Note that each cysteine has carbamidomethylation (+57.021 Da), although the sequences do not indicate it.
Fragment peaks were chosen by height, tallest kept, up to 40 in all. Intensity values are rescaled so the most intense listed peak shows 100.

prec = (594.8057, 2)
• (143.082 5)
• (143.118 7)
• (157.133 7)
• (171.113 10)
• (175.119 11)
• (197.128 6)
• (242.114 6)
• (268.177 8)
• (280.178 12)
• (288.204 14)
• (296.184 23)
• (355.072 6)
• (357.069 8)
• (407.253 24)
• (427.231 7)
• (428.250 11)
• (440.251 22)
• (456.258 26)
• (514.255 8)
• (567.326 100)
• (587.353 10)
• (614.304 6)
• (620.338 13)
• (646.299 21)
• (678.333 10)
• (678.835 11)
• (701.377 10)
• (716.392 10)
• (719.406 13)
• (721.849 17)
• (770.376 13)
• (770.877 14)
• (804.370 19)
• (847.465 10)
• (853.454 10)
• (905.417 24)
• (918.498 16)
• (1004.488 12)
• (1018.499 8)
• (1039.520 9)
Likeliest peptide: VALTGTPMENR - firm
Formula: C49H85N15O17S
Monoisotopic mass: 1187.5969 Da
Mass error: -0.0 ppm
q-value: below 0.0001
From protein: Probable helicase HelZ (helZ, I6YCF3)
Species: Mycobacterium tuberculosis
Neutral mass: 1187.597 Da
Residues the ladder does not order: V1-A2, G5-T6, P7-N10
Annotated peaks:
• (143.082 5) [?]
• (143.118 7) [a2]
• (157.133 7) [?]
• (171.113 10) [b2]
• (175.119 11) [y1]
• (197.128 6) [?]
• (242.114 6) [?]
• (268.177 8) [?]
• (280.178 12) [?]
• (288.204 14) [?]
• (296.184 23) [?]
• (355.072 6) [?]
• (357.069 8) [?]
• (407.253 24) [?]
• (427.231 7) [?]
• (428.250 11) [?]
• (440.251 22) [?]
• (456.258 26) [?]
• (514.255 8) [?]
• (567.326 100) [?]
• (587.353 10) [?]
• (614.304 6) [?]
• (620.338 13) [?]
• (646.299 21) [y5]
• (678.333 10) [?]
• (678.835 11) [?]
• (701.377 10) [?]
• (716.392 10) [?]
• (719.406 13) [?]
• (721.849 17) [?]
• (770.376 13) [?]
• (770.877 14) [?]
• (804.370 19) [y7]
• (847.465 10) [?]
• (853.454 10) [?]
• (905.417 24) [y8]
• (918.498 16) [?]
• (1004.488 12) [?]
• (1018.499 8) [y9]
• (1039.520 9) [?]
Probably mixed in: AAVPSGASTGEHEAVELR/3 at m/z 594.30, with 143.082 b2, 288.204 y2, 587.353 y5, 716.392 y6, 853.454 y7, 1039.520 y9

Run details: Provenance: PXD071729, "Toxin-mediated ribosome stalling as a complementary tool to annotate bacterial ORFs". Biological source: Mycobacterium tuberculosis H37Rv. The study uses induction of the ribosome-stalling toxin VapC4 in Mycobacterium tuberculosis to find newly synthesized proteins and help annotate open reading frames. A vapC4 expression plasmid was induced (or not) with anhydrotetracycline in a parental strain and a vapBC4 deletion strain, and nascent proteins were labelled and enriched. Proteolysis: trypsin. The experiment used Orbitrap Eclipse as its mass spectrometer.